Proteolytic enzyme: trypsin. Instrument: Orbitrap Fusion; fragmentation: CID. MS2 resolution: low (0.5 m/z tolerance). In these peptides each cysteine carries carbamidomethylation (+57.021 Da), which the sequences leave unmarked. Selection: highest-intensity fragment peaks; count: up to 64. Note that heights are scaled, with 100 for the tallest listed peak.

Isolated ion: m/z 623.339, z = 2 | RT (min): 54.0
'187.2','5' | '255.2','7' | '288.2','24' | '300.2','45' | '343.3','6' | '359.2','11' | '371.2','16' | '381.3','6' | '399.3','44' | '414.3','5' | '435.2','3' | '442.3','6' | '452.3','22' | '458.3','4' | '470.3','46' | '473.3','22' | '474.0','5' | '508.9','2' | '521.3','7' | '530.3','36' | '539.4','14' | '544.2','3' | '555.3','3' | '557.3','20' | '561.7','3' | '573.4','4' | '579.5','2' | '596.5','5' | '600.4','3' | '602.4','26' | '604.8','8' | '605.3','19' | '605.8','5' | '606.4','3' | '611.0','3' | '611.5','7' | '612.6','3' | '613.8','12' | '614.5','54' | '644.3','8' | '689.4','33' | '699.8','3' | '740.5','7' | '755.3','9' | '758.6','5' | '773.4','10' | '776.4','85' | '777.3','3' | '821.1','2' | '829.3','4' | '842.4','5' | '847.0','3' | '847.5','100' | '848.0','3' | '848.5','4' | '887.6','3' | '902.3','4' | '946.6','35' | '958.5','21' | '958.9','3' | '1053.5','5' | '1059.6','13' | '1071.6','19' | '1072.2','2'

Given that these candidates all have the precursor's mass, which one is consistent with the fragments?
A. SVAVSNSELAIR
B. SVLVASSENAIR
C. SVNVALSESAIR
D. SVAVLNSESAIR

(B)
Tally of matched b and y ions: 9 for A, 22 for B, 10 for C and 11 for D.

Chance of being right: 99%
Explained peaks: {"y2": 288.2, "y3": 359.2, "y4": 473.3, "y5": 602.4, "y6": 689.4, "y7": 776.4, "y8": 847.5, "y9": 946.6, "y10": 1059.6, "y10^2": 530.3, "b2": 187.2, "b3": 300.2, "b4": 399.3, "b5": 470.3, "b6": 557.3, "b7": 644.3, "b8": 773.4, "b9": 887.6, "b10": 958.5, "b11": 1071.6, "b4-H2O": 381.3, "b5-H2O": 452.3, "b6-H2O": 539.4, "b8-H2O": 755.3, "b11-H2O": 1053.5, "a4": 371.2, "a5": 442.3, "prec-H2O^2": 614.5, "y7 iso1": 777.3}